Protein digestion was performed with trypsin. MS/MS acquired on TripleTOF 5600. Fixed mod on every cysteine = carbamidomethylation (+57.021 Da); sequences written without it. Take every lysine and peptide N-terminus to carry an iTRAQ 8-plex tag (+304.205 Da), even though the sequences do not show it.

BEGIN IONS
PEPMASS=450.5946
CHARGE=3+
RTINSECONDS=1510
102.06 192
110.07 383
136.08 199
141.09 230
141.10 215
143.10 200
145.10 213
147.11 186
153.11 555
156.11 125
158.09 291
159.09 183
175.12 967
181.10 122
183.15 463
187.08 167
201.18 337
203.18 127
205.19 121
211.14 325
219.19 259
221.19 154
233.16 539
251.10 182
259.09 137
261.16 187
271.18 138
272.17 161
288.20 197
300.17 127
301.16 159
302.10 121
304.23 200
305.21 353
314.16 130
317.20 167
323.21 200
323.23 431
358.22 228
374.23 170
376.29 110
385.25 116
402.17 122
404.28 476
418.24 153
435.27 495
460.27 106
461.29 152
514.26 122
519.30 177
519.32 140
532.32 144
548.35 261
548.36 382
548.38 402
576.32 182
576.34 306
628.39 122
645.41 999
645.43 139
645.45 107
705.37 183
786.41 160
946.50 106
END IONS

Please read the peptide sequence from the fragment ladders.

Converting the precursor at m/z 450.5946 (3+) to neutral mass gives 1348.762 Da.

Here is the y series, read from the C-terminus and starting from water plus a proton (19.018):
y1 175.12: +156.10 = R
y2 288.20: +113.08 = L/I
y3 435.27: +147.07 = F
y4 548.36: +113.09 = L/I
y5 645.41: +97.05 = P
y(n) 946.50: +301.09 = a gap that may be D + W (this step gives no order)
Whole peptide (MH+) minus the last y ion: 403.27 = V with the terminal +304.21

b ions, from the N-terminus, starting at a proton (1.007):
b1 404.28: +403.27 = V with the terminal +304.21
b(n) 705.37: +301.09 = a gap that may be D + W (this step gives no order)

So far the sequence reads V{301.09}PLFLR, with masses in place of the unread parts. Mass does not tell L from I, so L stands for either.

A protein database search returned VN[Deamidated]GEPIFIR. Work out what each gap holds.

301.09 Da is N[Deamidated]GE, whose residues add up to 301.091.
Whole peptide: calculated 1348.766 Da, measured 1348.762.

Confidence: 0.99
Matched peaks: 102.06 = immonium E | 158.09 = y1-NH3 | 175.12 = y1 | 271.18 = y2-NH3 | 288.20 = y2 | 302.10 = int. N[Deamidated]GE | 323.21 = y5++ | 376.29 = a1 | 404.28 = b1 | 435.27 = y3 | 548.36 = y4 | 628.39 = y5-NH3 | 645.41 = y5 | 705.37 = b4 | 946.50 = y8